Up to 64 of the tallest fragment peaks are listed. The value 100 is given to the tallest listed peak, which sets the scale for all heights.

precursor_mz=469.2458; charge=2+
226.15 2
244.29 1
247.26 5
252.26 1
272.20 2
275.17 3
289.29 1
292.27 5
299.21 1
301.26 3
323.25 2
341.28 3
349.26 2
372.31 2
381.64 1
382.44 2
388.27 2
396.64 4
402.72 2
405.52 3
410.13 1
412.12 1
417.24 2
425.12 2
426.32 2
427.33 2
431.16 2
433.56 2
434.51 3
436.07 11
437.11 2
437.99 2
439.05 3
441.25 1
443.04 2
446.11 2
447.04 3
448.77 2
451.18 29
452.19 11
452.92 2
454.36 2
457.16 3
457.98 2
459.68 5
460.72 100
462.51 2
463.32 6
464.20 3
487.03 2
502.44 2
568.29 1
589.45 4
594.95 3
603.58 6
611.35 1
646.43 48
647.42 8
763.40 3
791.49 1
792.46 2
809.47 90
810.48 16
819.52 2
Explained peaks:
502.44  y4
589.45  y5
646.43  y6
809.47  y7
292.27  b2
763.40  b7
792.46  y7-NH3
275.17  b2-NH3
460.72  parent-H2O 2+
647.42  y6 isotope
810.48  y7 isotope
Leading candidate: KYGSNVNR
Est. probability: 0.99
Formula: C39H64N14O13 | Calculated mass: 936.4777 Da | Matched intensity: 63% | Source protein: Neurabin-1 (Ppp1r9a, H3BJD6) | Location: 58-65 | Taxon: Mus musculus | Neutral mass: 936.477 Da

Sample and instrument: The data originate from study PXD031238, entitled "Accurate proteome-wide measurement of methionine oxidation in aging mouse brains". Organism: Mus musculus. Experimental condition: strain: C57BL/6; material: brain cortex. Digestion protease: trypsin. Instrument used: Orbitrap Fusion Lumos. Fragmentation used: CID. Expect fragment mass errors of up to 0.5 m/z.